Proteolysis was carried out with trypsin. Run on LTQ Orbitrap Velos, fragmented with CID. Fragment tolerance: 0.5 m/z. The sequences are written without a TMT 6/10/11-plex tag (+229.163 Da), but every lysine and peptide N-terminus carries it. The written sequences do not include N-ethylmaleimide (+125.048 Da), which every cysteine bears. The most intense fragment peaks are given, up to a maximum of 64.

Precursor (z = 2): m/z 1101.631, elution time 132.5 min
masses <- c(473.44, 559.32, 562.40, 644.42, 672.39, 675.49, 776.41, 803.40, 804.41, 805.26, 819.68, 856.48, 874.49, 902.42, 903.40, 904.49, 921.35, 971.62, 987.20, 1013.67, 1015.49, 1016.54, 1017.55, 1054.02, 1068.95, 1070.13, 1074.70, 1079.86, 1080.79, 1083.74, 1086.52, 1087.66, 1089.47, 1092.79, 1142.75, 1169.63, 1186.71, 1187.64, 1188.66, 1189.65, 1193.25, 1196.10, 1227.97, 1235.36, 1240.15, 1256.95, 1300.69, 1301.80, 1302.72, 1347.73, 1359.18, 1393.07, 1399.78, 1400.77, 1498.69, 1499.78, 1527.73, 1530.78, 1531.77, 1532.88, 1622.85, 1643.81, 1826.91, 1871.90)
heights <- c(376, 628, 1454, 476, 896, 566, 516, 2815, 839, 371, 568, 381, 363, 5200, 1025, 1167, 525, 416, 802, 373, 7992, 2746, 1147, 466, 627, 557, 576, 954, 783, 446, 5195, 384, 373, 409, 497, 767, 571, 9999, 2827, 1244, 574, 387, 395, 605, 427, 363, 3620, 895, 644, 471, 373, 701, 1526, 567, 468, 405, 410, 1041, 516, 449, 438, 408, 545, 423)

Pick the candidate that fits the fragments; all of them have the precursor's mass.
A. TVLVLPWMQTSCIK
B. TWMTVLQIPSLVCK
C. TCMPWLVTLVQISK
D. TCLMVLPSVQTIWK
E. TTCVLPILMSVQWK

Which one? D, TCLMVLPSVQTIWK.

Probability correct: 0.99
Assignments:
- 559.32: b2
- 562.40: y2
- 644.42: a3
- 672.39: b3
- 675.49: y3
- 776.41: y4
- 803.40: b4
- 804.41: b4 iso1
- 874.49: a5
- 902.42: b5
- 903.40: b5 iso1
- 904.49: y5
- 1015.49: b6
- 1016.54: b6 iso1
- 1169.63: y8-H2O
- 1187.64: y8
- 1188.66: y8 iso1
- 1300.69: y9
- 1301.80: y9 iso1
- 1399.78: y10
- 1400.77: y10 iso1
- 1527.73: b11
- 1530.78: y11
- 1531.77: y11 iso1
- 1622.85: b12-H2O
- 1643.81: y12
- 1826.91: b13
- 1871.90: y13